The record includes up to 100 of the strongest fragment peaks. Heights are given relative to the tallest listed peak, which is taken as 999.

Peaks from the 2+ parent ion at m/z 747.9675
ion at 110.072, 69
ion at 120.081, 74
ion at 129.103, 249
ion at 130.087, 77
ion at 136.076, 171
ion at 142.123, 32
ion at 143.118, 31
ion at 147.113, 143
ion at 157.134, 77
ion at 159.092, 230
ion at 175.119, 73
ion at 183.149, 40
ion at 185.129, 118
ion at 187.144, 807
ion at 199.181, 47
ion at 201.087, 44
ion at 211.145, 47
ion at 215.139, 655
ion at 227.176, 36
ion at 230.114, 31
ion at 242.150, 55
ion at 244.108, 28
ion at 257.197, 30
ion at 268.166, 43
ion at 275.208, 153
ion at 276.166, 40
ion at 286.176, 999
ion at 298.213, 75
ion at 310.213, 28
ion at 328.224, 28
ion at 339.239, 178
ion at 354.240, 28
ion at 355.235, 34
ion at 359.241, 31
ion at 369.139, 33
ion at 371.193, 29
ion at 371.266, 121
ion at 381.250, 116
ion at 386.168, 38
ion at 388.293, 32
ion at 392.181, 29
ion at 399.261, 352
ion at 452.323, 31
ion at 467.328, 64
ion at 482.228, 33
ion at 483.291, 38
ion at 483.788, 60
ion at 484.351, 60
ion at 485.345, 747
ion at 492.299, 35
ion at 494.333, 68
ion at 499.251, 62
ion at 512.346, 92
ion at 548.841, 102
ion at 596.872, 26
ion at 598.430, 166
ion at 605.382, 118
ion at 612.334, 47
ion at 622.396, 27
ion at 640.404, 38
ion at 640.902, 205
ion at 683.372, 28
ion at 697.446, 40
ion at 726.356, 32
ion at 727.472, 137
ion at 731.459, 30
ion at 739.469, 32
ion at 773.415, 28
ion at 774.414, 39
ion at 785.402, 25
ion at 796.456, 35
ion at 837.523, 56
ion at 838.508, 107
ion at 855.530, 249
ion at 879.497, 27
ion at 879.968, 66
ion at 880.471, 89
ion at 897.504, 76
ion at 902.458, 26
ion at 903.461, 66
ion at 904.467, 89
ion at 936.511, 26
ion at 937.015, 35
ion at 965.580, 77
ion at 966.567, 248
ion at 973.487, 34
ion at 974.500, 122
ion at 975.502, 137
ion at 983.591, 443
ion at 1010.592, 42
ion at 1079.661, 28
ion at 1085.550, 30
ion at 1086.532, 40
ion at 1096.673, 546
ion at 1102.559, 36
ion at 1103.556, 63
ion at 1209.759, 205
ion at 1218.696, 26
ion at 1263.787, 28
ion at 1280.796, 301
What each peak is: 147.113 y1, 275.208 y2, 388.293 y3, 485.345 y4, 598.430 y5, 727.472 y6, 855.530 y7, 983.591 y8, 492.299 y8²⁺, 1096.673 y9, 548.841 y9²⁺, 1209.759 y10, 605.382 y10²⁺, 1280.796 y11, 640.902 y11²⁺, 697.446 y12²⁺, 215.139 b2, 286.176 b3, 399.261 b4, 512.346 b5, 640.404 b6, 897.504 b8, 1010.592 b9, 129.103 y1-H2O, 130.087 y1-NH3, 257.197 y2-H2O, 371.266 y3-NH3, 467.328 y4-H2O, 355.235 y6-H2O²⁺, 837.523 y7-H2O, 838.508 y7-NH3, 965.580 y8-H2O, 966.567 y8-NH3, 483.291 y8-H2O²⁺, 483.788 y8-NH3²⁺, 596.872 y10-NH3²⁺, 268.166 b3-H2O, 381.250 b4-H2O, 494.333 b5-H2O, 622.396 b6-H2O, 879.497 b8-H2O, 880.471 b8-NH3, 187.144 a2, 484.351 a5, 157.134 internal LA-CO, 183.149 internal LP-CO, 185.129 internal LA, 199.181 internal LL-CO, 211.145 internal LP, 227.176 internal LL, 242.150 internal LQ, 298.213 internal LAL, 339.239 internal PLK, 371.193 internal QEL, 386.168 internal QQE, 452.323 internal LPLK, 499.251 internal LQQE
Possible sequences: {"TLALLQQELPLKK": "high"}
Formula: C69H123N17O19
Calculated monoisotopic mass: 1493.9181 Da
Bond coverage: 12 of 12
Protein's organism: Photorhabdus laumondii
Neutral mass: 1493.920 Da
Residues the ladder does not order: none

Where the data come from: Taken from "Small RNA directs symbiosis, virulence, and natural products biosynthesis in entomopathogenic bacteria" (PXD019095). This one is from Photorhabdus laumondii. Proteins were cut into peptides with trypsin. Data acquired on Q Exactive.